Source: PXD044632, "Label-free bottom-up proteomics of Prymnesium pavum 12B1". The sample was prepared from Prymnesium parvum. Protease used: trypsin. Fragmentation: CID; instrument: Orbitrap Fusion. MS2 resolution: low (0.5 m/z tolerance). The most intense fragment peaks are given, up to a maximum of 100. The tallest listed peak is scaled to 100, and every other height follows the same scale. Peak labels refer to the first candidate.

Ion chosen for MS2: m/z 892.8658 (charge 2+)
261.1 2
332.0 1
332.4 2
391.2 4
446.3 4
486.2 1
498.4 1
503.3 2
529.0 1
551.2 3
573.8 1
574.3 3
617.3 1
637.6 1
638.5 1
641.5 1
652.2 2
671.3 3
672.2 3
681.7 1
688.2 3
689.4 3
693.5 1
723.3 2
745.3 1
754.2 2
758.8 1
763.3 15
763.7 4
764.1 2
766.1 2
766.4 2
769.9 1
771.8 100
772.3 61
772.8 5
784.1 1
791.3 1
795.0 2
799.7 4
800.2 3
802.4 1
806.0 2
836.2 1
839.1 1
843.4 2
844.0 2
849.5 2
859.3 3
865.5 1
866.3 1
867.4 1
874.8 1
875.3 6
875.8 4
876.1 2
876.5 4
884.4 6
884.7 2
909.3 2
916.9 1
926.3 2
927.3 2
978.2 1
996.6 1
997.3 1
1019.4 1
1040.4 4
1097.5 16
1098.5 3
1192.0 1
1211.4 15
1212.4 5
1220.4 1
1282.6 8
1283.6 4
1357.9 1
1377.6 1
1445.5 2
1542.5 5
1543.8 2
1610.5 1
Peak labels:
m/z 391.2: y3 +SER
m/z 551.2: y4 +C(cam)
m/z 652.2: y5 +T
m/z 926.3: y7 +C(cam)N
m/z 1040.4: y8 +N
m/z 1097.5: y9 +G
m/z 1211.4: y10 +N
m/z 1282.6: y11 +A
m/z 723.3: y12++ +Y
m/z 1542.5: y13 +P
m/z 771.8: y13++
m/z 503.3: b4
m/z 574.3: b5 +A
m/z 688.2: b6 +N
m/z 859.3: b8 +GN
m/z 671.3: b6-NH3
m/z 763.3: y13-H2O++ or y13-NH3++
m/z 1098.5: y9 iso1
m/z 1212.4: y10 iso1
m/z 1283.6: y11 iso1
Suggested sequence: LEPYANGNC(cam)NTC(cam)SER [secure]
Mods: carbamidomethylation on C9 and carbamidomethylation on C12; Monoisotopic mass: 1783.7254 Da; Mass error: -4.7 ppm; Intensity explained: 54%; Source protein: DUF305 domain-containing protein (AB1Y20_011881, A0AB34IHS1); Residues: 584-598; Precursor neutral mass: 1783.717 Da